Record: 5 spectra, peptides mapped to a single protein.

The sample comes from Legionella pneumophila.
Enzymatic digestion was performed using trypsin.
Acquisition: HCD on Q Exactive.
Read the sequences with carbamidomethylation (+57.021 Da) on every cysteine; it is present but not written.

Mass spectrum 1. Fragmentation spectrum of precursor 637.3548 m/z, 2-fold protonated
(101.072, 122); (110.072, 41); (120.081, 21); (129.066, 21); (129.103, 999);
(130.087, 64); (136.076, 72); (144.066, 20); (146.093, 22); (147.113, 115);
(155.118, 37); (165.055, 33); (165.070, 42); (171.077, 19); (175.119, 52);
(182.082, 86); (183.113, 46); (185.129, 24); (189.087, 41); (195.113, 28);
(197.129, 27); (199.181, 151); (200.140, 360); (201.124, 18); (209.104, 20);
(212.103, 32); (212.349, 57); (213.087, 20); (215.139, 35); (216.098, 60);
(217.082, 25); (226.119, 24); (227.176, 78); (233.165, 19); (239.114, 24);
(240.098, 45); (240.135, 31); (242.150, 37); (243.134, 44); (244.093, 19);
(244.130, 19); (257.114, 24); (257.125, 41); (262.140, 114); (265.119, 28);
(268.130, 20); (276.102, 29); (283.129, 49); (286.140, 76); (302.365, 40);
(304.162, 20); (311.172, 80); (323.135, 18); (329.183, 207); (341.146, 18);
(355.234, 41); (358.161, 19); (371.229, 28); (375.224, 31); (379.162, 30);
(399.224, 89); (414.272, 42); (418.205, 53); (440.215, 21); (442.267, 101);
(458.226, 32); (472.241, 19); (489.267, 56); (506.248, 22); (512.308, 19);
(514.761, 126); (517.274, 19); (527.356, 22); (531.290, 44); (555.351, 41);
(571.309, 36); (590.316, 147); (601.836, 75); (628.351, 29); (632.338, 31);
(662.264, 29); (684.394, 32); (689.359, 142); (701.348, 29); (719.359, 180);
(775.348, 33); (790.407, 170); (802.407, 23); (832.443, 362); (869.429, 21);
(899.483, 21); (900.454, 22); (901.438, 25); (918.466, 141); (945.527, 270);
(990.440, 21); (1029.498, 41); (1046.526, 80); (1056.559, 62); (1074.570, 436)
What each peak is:
129.103  y1-H2O+
1074.570  y9+
832.443  y7+
200.140  b2+
945.527  y8+
329.183  b3+
719.359  y6+
199.181  int. IL-CO
590.316  y5+
147.113  y1+
262.140  y2+
442.267  b4+
311.172  b3-H2O+
227.176  int. IL
601.836  y10++
130.087  y1-NH3+
1056.559  y9-H2O+
216.098  int. TN
489.267  y4+
183.113  b2-NH3+
243.134  int. EI
414.272  a4+
555.351  b5+
215.139  int. EI-CO
458.226  int. LETN
684.394  b6+
375.224  y3+
701.348  y6-H2O+
628.351  precursor-H2O++
371.229  int. KEI
527.356  a5+
899.483  b8+
472.241  y4-NH3+
244.130  y2-H2O+
Likeliest peptide: AKEILETNIDK
How sure: secure

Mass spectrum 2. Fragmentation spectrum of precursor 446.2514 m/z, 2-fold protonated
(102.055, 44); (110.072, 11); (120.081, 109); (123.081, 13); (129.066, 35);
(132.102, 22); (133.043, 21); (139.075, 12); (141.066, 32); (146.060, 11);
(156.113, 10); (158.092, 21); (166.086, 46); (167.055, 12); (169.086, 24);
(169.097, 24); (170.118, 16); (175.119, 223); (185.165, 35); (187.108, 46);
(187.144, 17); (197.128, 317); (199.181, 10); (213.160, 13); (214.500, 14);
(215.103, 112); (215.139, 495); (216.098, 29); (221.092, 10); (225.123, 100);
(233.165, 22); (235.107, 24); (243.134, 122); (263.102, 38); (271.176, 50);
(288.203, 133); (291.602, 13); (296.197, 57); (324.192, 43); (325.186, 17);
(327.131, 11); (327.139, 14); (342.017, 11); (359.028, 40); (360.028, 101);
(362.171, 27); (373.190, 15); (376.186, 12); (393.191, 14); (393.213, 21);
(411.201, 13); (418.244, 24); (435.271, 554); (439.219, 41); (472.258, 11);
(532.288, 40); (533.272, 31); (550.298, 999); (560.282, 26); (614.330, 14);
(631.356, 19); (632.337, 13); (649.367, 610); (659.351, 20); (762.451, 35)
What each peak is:
550.298  y4+
649.367  y5+
435.271  y3+
215.139  a2+
175.119  y1+
288.203  y2+
243.134  b2+
215.103  int. VD
120.081  imm(F)
225.123  b2-H2O+
271.176  y2-NH3+
187.108  int. VD-CO
102.055  a1+
324.192  b3-H2O+
439.219  b4-H2O+
532.288  y4-H2O+
263.102  int. DF
185.165  int. LV-CO
762.451  y6+
533.272  y4-NH3+
362.171  int. VDF
235.107  int. DF-CO
418.244  y3-NH3+
158.092  y1-NH3+
631.356  y5-H2O+
325.186  y5++
632.337  y5-NH3+
213.160  int. LV
376.186  int. DFL
Likeliest peptide: ELVDFLR
How sure: secure

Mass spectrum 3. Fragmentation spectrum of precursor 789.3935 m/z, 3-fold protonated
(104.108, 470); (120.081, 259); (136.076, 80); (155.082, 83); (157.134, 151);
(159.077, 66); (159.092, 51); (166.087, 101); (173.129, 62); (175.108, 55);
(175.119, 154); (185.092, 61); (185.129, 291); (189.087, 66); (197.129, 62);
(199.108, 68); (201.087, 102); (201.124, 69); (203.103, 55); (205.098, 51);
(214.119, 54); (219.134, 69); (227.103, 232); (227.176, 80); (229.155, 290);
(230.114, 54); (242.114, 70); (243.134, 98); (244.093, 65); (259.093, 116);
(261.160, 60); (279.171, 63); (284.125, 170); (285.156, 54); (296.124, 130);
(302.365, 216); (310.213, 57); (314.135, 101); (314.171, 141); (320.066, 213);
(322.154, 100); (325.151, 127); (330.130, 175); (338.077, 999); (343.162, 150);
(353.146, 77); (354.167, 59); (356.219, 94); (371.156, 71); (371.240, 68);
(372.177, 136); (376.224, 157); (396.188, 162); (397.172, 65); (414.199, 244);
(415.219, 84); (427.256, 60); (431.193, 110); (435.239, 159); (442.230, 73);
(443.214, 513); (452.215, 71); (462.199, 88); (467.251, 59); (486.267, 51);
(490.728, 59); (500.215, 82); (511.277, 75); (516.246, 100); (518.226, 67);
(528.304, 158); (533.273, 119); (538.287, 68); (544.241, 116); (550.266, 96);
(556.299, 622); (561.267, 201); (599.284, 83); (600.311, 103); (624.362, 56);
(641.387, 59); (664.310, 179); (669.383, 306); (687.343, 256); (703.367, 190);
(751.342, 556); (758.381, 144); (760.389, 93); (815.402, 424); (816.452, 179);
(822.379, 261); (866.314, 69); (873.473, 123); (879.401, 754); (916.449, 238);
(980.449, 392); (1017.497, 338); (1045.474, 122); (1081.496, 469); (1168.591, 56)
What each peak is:
879.401  y8+
556.299  b5+
751.342  y6+
443.214  b4+
1081.496  y10+
815.402  y8-CH4SO+
980.449  y9+
1017.497  y10-CH4SO+
669.383  b6+
185.129  b2+
822.379  y7+
120.081  imm(F)
687.343  y6-CH4SO+
916.449  y9-CH4SO+
664.310  y5+
816.452  b7+
330.130  int. AEE
284.125  int. GPE
435.239  y3+
528.304  a5+
175.119  y1+
157.134  a2+
343.162  int. NDI
758.381  y7-CH4SO+
314.171  b3+
372.177  int. EEL
296.124  int. PES-H2O
873.473  b8+
431.193  int. FGPE
600.311  y5-CH4SO+
314.135  int. PES
322.154  y2+
550.266  y4+
356.219  int. ELI
415.219  a4+
371.156  int. GPES
371.240  y3-CH4SO+
538.287  b5-H2O+
354.167  int. EEL-H2O
490.728  y9++
641.387  a6+
1168.591  b11-H2O+
230.114  int. TGA
486.267  y4-CH4SO+
Likeliest peptide: IAEELIFGPESVTTGASNDIM[Oxidation]R
How sure: secure

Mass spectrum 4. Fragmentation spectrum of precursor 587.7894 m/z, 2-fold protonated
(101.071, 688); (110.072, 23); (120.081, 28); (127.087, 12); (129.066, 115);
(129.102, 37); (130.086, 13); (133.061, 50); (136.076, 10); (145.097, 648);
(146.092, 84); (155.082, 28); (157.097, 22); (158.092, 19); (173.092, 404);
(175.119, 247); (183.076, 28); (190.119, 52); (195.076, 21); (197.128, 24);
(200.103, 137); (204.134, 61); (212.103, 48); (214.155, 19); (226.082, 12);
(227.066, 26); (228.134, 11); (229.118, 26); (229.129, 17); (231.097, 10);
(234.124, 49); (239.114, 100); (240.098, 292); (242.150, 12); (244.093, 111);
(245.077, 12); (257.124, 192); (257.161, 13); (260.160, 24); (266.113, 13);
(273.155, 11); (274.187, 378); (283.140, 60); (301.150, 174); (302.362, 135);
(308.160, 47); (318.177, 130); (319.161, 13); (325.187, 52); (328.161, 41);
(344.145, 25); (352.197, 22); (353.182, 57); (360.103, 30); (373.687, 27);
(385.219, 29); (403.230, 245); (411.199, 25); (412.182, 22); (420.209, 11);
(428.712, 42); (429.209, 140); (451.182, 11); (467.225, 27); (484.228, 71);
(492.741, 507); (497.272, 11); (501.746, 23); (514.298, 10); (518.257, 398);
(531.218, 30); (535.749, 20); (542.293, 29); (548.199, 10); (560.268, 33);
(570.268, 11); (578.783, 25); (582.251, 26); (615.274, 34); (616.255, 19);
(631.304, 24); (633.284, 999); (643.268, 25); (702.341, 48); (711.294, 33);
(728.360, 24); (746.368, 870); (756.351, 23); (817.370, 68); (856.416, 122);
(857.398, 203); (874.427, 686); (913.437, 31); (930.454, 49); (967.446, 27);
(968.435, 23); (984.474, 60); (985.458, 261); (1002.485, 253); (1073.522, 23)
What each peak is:
633.284  y5+
746.368  y6+
101.071  imm(Q)
874.427  y7+
145.097  a2+
492.741  y8-H2O++
173.092  b2+
518.257  y4+
274.187  y2+
985.458  y8-NH3+
1002.485  y8+
175.119  y1+
403.230  y3+
857.398  y7-NH3+
257.124  int. QQ
301.150  b3+
429.209  b4+
200.103  int. AQ
856.416  y7-H2O+
984.474  y8-H2O+
283.140  b3-H2O+
428.712  y7-H2O++
328.161  int. AQQ
615.274  y5-H2O+
360.103  int. DDE
385.219  y3-H2O+
542.293  b5+
155.082  b2-H2O+
373.687  y6++
227.066  int. DE-H2O
229.118  int. ID
344.145  int. IDD
411.199  b4-H2O+
578.783  precursor-H2O++
728.360  y6-H2O+
501.746  y8++
1073.522  y9+
412.182  b4-NH3+
158.092  y1-NH3+
214.155  int. QI-CO
616.255  y5-NH3+
229.129  int. QQ-CO
257.161  y2-NH3+
245.077  int. DE
242.150  int. QI
273.155  a3+
514.298  a5+
Likeliest peptide: TAQQIDDEVR
How sure: secure

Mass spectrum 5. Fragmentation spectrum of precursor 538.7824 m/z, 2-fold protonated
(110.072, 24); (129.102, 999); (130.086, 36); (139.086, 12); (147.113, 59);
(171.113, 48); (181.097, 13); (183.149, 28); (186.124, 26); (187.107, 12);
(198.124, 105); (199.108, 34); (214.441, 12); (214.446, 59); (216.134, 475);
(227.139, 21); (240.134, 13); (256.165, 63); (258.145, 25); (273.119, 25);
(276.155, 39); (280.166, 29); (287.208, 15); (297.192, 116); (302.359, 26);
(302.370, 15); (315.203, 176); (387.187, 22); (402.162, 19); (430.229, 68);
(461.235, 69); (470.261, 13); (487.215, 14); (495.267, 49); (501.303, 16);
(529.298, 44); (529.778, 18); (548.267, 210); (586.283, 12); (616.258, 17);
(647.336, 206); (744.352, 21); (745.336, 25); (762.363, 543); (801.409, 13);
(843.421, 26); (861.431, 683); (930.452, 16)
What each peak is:
129.102  y1-H2O+
861.431  y8+
762.363  y7+
216.134  b2+
548.267  y5+
647.336  y6+
315.203  b3+
297.192  b3-H2O+
198.124  b2-H2O+
461.235  y4+
430.229  b4+
147.113  y1+
495.267  y9++
529.298  b5+
276.155  y2+
130.086  y1-NH3+
199.108  b2-NH3+
843.421  y8-H2O+
273.119  int. SGQ
258.145  y2-H2O+
745.336  y7-NH3+
387.187  y3-NH3+
744.352  y7-H2O+
402.162  int. SGQE
529.778  precursor-H2O++
501.303  a5+
930.452  b9+
287.208  a3+
801.409  b8+
187.107  int. VS
Likeliest peptide: SKVDVSGQEK
How sure: secure

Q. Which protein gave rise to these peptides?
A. ATP-dependent zinc metalloprotease FtsH (ftsH, A0AAN5T7W4).

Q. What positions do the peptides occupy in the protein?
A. SKVDVSGQEK (88-97), ELVDFLR (170-176), IAEELIFGPESVTTGASNDIMR (478-499), TAQQIDDEVR (544-553), AKEILETNIDK (563-573).

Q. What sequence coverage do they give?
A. Residue count: 60 covered of 639 total (9%).